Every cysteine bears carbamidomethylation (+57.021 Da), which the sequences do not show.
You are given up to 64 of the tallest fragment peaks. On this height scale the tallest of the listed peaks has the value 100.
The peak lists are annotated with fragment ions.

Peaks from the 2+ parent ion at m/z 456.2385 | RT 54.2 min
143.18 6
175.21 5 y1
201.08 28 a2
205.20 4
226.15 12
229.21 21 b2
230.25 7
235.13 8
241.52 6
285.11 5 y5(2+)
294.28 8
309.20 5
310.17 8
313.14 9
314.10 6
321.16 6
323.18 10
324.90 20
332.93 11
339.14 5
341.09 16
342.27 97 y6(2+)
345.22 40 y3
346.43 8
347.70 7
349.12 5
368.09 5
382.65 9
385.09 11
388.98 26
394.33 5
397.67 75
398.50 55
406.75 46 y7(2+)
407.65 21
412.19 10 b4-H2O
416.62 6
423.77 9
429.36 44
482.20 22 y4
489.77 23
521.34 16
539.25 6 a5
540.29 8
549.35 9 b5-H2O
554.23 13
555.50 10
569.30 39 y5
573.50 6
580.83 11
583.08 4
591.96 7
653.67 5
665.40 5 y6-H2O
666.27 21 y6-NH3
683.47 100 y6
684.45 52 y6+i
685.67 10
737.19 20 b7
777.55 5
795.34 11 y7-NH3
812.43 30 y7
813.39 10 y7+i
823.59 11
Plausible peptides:
1) VENSHGLR, 0.99
Monoisotopic mass: 910.4621 Da
Mass error: +0.4 ppm
Explained intensity: 51%
Bonds covered: 6 of 7
Neutral mass: 910.462 Da
Order not shown by the fragments: G6-L7

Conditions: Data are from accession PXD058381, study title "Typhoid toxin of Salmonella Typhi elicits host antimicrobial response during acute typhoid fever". Sampled organism(s): Homo sapiens. Conditions of this sample: material: blood plasma, immunodepleted of 14 abundant proteins. The proteins were cleaved with trypsin. The measurements used LTQ Orbitrap Elite as the mass spectrometer and CID for fragmentation. Fragments were measured at unit resolution, so match them within 0.5 m/z.